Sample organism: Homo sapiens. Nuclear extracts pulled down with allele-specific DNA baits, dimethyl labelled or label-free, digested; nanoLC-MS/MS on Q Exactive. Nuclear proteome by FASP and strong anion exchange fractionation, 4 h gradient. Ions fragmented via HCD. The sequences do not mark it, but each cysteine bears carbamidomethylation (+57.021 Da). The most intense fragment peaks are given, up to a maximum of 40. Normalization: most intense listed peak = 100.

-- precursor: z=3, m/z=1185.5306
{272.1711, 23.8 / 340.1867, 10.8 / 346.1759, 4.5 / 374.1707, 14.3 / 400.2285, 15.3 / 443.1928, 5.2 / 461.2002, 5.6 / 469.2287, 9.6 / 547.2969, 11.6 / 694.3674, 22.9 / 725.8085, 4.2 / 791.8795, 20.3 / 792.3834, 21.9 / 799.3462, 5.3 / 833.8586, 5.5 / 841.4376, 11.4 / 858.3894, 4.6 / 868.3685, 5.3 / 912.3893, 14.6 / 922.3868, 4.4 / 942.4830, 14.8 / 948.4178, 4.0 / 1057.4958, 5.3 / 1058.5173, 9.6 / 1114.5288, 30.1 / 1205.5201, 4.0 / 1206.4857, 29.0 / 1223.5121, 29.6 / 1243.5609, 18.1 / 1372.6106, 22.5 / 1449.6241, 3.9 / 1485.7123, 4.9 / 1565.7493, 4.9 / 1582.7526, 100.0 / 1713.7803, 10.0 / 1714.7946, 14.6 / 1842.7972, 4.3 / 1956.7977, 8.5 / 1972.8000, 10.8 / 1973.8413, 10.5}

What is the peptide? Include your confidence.
1. QIAHLGDDDEEPEFSSAMPLEEGDTFFFQPR: almost certain

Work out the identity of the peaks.
y2 (272.1711), PLE internal (340.1867), PEF internal (374.1707), y3 (400.2285), PEFS internal (461.2002), PLEE internal (469.2287), y4 (547.2969), y5 (694.3674), y13(2+) (791.8795), y13(2+) 13C (792.3834), y6 (841.4376), b17-H2O(2+) (912.3893), y7 (942.4830), y8 (1057.4958), y9 (1114.5288), b11-H2O (1205.5201), b11-NH3 (1206.4857), b11 (1223.5121), y10 (1243.5609), y11 (1372.6106), b13 (1449.6241), y12 (1485.7123), y13 (1582.7526), y14 (1713.7803), y14 13C (1714.7946), b18 (1972.8000)

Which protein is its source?
Splicing factor 3B subunit 3 (SF3B3, Q15393), residues 360 to 390.